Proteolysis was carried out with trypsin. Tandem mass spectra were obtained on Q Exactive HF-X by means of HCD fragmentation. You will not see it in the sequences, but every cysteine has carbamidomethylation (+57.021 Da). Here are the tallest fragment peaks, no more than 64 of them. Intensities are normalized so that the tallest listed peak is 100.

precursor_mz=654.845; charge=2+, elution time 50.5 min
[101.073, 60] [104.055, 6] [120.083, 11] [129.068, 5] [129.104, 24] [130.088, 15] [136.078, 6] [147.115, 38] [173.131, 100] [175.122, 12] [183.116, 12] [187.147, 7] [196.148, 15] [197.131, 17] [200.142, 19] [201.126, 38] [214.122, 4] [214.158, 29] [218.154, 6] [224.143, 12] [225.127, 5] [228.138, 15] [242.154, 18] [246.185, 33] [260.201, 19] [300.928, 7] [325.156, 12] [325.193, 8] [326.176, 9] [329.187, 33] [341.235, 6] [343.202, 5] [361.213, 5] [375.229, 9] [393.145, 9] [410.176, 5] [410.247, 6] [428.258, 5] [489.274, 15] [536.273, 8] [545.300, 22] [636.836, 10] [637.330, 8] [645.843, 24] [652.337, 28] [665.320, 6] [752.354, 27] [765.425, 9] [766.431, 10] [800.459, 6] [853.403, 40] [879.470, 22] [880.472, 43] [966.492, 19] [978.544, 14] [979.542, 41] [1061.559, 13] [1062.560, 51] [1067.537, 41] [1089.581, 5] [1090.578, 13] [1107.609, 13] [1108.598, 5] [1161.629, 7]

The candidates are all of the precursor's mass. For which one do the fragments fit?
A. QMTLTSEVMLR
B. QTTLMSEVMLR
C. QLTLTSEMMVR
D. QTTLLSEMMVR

C, QLTLTSEMMVR. b and y ions matched in the spectrum: 1 for A, 1 for B, 9 for C and 4 for D.

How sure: secure, 99%
Fragment matches: 101.073 [a1], 104.055 [imm M], 175.122 [y1], 214.158 [a2], 224.143 [b2-H2O], 225.127 [b2-NH3], 242.154 [b2], 325.193 [b3-H2O], 326.176 [b3-NH3], 343.202 [b3], 536.273 [y4], 645.843 [precursor-H2O^2], 665.320 [y5], 752.354 [y6], 853.403 [y7], 966.492 [y8], 1067.537 [y9]